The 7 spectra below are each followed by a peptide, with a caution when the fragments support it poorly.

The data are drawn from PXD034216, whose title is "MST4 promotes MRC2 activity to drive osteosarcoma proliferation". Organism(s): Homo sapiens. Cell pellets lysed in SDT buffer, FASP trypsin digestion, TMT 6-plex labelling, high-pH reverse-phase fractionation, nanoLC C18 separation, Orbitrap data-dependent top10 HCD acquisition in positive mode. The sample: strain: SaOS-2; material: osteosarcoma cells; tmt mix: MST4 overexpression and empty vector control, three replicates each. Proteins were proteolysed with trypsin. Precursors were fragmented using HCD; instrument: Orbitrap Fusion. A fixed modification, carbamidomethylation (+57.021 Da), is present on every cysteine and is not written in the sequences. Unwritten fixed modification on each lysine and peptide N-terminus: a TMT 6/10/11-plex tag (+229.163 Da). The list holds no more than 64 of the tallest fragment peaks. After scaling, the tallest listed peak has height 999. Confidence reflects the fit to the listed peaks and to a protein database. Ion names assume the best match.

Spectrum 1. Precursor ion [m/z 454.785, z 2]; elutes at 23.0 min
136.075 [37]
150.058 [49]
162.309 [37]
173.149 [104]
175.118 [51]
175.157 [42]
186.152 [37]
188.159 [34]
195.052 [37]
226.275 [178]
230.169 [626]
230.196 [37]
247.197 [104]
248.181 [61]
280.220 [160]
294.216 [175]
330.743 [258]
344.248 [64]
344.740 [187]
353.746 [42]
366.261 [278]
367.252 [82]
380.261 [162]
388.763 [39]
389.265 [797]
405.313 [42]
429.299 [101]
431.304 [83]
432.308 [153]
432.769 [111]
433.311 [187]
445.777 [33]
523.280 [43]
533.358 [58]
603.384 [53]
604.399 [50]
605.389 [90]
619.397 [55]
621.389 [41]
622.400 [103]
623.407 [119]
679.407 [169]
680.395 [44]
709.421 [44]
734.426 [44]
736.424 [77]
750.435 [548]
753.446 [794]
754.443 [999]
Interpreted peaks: none
Shortlist: unknown
Measured neutral mass: 907.555 Da

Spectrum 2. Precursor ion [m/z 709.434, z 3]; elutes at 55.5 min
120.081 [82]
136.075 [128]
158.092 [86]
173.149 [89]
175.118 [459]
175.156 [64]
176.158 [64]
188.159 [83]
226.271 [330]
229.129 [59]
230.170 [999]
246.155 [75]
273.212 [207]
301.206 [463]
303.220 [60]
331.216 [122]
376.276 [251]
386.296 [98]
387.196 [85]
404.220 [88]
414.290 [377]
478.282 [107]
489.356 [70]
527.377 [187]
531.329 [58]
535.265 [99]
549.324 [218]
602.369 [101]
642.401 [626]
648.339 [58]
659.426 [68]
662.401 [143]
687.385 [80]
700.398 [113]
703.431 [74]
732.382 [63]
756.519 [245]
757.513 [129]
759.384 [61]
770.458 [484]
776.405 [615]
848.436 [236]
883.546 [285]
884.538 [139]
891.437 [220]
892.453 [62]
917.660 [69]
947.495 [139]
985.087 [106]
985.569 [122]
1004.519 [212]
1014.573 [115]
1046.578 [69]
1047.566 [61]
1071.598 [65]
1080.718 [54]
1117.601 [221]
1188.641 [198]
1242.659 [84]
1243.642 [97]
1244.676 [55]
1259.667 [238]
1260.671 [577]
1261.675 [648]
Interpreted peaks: none
Shortlist: unknown
Measured neutral mass: 2125.280 Da

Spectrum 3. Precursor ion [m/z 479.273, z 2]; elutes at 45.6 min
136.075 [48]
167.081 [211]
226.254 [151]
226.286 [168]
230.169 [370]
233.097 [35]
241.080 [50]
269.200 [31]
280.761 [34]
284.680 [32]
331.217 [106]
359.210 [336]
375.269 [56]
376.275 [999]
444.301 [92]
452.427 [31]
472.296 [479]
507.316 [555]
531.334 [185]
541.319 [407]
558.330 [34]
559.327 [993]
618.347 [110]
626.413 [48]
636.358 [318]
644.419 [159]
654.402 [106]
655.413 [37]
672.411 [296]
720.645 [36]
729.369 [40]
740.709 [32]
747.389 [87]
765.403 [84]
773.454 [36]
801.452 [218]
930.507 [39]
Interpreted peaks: none
Shortlist: no reliable match
Measured neutral mass: 956.531 Da

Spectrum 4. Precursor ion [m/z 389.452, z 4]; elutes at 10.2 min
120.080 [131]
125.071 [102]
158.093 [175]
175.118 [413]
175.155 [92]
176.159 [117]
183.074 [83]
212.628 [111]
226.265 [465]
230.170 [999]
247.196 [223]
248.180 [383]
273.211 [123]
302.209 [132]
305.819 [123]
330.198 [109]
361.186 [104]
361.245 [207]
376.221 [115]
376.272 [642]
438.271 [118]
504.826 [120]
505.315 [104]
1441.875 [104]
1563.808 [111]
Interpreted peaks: none
Shortlist: no confident match
Measured neutral mass: 1553.779 Da

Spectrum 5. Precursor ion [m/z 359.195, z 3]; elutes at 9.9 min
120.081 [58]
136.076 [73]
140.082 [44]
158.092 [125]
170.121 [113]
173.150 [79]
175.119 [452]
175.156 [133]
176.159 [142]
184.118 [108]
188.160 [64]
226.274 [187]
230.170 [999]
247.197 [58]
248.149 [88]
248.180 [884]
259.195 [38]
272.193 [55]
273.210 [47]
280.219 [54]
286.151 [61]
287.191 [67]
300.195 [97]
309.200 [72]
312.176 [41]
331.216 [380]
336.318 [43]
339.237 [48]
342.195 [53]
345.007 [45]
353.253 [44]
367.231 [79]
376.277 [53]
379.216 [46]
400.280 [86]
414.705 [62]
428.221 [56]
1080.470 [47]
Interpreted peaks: none
Shortlist: unassigned
Measured neutral mass: 1074.563 Da

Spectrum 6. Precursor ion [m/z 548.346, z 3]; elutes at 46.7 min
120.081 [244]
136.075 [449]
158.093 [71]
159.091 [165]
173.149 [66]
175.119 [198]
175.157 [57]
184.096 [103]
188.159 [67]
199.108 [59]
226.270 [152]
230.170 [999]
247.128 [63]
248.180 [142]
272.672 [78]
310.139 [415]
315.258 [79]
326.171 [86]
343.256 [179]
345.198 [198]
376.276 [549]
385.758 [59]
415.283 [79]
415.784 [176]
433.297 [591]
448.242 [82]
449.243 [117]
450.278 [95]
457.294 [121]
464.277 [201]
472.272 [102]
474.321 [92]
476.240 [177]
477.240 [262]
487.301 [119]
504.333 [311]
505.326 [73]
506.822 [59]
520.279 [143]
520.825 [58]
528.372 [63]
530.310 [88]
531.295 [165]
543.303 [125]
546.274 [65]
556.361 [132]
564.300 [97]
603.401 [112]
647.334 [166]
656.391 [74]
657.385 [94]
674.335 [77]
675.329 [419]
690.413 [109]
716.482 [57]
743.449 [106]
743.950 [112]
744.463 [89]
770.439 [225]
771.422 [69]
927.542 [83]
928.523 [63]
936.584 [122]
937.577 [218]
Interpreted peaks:
- 230.170: whole tag
- 376.276: y1+
- 504.333: y2+
- 464.277: b6++
- 487.301: y2-NH3+
- 603.401: y3+
- 927.542: b6+
- 520.825: b7++
- 716.482: y4+
Shortlist:
1. GREILELVQK	50%
2. something unlisted	50%
Measured neutral mass: 1642.016 Da

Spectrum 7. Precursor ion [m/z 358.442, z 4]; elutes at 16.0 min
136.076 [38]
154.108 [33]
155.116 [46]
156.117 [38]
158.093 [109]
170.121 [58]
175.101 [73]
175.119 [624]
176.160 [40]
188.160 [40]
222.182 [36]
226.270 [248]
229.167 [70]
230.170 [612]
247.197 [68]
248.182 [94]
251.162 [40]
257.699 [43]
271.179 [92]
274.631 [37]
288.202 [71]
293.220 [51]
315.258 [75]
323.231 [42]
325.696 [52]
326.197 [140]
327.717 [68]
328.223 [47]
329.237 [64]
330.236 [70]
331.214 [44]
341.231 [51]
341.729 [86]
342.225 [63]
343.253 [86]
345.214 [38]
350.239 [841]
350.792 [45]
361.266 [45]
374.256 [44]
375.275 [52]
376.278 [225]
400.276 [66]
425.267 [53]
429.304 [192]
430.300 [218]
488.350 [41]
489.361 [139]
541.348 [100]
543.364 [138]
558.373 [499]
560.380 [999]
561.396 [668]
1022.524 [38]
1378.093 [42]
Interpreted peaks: none
Shortlist: no confident match
Measured neutral mass: 1429.739 Da